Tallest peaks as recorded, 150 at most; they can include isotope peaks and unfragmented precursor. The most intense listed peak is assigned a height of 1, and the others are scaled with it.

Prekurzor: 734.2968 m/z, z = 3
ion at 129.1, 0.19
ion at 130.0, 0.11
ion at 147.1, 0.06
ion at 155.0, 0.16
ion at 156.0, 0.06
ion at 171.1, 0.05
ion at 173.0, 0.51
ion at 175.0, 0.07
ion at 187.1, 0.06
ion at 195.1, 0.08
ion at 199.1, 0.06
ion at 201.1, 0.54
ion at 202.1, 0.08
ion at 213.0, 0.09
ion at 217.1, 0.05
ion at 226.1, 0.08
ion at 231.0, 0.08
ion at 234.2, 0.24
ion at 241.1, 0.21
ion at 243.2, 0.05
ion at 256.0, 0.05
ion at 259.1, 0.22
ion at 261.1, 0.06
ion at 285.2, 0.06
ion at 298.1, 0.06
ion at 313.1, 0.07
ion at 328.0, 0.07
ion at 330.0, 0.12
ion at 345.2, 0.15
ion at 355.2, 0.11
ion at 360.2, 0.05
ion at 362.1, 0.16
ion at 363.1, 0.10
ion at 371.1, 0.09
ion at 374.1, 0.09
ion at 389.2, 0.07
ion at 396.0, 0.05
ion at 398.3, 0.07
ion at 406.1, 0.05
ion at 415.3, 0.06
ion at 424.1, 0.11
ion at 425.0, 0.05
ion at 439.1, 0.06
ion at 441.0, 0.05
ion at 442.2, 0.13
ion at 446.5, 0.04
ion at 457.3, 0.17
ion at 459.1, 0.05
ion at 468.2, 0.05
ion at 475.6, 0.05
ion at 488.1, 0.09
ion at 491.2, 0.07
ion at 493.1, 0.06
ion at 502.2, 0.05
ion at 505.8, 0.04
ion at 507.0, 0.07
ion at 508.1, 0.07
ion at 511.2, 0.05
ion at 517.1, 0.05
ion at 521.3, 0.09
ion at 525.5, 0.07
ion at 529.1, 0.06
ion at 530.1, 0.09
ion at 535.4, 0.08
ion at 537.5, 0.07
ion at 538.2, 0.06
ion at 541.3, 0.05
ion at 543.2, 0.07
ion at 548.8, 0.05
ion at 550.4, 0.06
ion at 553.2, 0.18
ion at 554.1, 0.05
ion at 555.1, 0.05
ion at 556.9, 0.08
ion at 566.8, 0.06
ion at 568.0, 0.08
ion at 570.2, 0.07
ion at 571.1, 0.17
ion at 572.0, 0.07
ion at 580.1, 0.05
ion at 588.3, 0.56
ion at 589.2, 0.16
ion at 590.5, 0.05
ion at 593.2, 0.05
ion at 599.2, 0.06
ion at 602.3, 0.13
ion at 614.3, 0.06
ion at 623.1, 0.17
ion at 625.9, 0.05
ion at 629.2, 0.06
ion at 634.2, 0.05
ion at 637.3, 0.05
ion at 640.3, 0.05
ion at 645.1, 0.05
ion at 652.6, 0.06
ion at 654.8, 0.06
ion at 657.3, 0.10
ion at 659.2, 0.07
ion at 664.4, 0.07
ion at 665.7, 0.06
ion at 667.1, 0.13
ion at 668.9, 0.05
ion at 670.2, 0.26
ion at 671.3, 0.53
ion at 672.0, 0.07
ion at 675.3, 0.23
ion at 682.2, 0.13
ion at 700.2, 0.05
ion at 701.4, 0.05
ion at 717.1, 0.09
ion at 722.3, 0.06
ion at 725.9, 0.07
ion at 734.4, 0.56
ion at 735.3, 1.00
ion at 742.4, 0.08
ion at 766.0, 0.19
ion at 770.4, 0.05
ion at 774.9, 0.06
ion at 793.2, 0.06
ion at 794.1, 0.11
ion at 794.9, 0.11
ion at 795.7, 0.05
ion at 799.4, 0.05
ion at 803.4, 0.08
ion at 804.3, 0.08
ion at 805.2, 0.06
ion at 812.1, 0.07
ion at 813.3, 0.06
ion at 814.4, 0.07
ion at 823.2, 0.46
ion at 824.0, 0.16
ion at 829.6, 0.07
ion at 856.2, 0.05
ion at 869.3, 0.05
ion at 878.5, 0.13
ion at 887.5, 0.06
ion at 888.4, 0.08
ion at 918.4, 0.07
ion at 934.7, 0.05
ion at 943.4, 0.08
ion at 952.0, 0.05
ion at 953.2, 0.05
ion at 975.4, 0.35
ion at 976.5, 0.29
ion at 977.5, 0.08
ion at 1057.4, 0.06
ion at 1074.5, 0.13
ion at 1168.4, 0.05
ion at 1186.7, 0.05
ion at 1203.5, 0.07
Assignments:
588.3 y5+
201.1 b2+
173.0 a2+
823.2 y16-H3PO4++
975.4 y9+
234.2 y2+
675.3 y6+
129.1 y1-H2O+
766.0 y14-H3PO4++
589.2 y5+ isotope
602.3 y11++
667.1 y12++
1074.5 y10+
657.3 y6-H2O+
803.4 y7+
491.2 y4+
1203.5 y11+
918.4 y8+
147.1 y1+
869.3 b8+
217.1 y2-NH3+
Proposed peptides:
- AEEEGGS[Phospho]EEEVGDKSPQESK	very high
Elemental formula: C84H134N23O44P; Theoretical neutral mass: 2199.8693 Da; From protein: Neurofilament medium polypeptide (Nefm, P12839); Residues: 707-726; Taxon: Rattus norvegicus

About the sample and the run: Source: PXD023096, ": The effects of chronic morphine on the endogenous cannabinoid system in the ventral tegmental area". Sample source (organism): Rattus norvegicus. Sample details: strain: Sprague Dawley; material: ventral tegmental area tissue; extract: RIPA lysate, SDS-PAGE in-gel trypsin digest. The instrument in this experiment was Orbitrap Fusion Lumos. Fragment m/z values are accurate only to about 0.5.